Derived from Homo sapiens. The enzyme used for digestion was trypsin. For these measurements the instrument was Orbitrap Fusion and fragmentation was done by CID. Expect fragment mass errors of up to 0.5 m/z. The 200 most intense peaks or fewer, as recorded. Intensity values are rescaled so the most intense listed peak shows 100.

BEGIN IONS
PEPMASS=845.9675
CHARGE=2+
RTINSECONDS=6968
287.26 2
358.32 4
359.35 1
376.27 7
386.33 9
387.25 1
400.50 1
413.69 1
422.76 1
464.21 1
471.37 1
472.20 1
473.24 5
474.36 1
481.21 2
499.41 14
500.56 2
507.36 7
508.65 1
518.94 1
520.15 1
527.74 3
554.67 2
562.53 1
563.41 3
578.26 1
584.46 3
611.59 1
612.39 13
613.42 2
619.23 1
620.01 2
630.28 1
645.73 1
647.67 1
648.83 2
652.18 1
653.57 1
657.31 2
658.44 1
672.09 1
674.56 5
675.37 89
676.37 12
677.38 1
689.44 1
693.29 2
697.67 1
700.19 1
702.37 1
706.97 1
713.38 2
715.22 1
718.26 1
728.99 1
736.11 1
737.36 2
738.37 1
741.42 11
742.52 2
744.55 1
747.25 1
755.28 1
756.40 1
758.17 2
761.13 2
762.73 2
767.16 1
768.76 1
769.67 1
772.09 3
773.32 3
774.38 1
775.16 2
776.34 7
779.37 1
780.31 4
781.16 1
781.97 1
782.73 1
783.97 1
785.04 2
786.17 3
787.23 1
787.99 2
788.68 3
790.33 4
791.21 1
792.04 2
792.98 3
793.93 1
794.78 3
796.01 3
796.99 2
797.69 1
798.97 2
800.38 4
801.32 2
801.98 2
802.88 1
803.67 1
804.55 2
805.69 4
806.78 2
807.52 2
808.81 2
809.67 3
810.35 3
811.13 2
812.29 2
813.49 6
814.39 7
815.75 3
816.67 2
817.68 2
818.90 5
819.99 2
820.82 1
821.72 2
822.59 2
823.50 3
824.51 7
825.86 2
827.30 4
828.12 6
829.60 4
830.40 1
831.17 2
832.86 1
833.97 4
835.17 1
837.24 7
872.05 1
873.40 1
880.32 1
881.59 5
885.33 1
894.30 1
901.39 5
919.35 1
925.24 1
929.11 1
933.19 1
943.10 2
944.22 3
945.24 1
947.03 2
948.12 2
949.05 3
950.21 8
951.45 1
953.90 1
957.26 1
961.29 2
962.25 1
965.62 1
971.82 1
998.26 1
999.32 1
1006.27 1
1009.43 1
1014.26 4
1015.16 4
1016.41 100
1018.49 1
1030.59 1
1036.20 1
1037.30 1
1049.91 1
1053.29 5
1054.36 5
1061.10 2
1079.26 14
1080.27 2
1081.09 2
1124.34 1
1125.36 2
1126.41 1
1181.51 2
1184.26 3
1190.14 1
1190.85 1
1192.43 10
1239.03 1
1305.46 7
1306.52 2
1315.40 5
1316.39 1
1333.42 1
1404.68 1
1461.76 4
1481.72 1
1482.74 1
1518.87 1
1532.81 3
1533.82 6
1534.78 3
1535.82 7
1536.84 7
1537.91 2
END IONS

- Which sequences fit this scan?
  [TMT6plex]-GVLIEC[Carbamidomethyl]DPAMK[TMT6plex] (near certain)

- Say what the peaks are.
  [(287.26, "b1"), (376.27, "y1"), (386.33, "b2"), (387.25, "b2 M+1"), (499.41, "b3"), (500.56, "b3 M+1"), (507.36, "y2"), (584.46, "a4"), (612.39, "b4"), (613.42, "b4 M+1"), (657.31, "y4-H2O"), (658.44, "y4-H2O M+1"), (675.37, "y4"), (676.37, "y4 M+1"), (741.42, "b5"), (742.52, "b5 M+1"), (790.33, "y5"), (791.21, "y5 M+1"), (901.39, "b6"), (950.21, "y6"), (1016.41, "b7"), (1079.26, "y7"), (1080.27, "y7 M+1"), (1192.43, "y8")]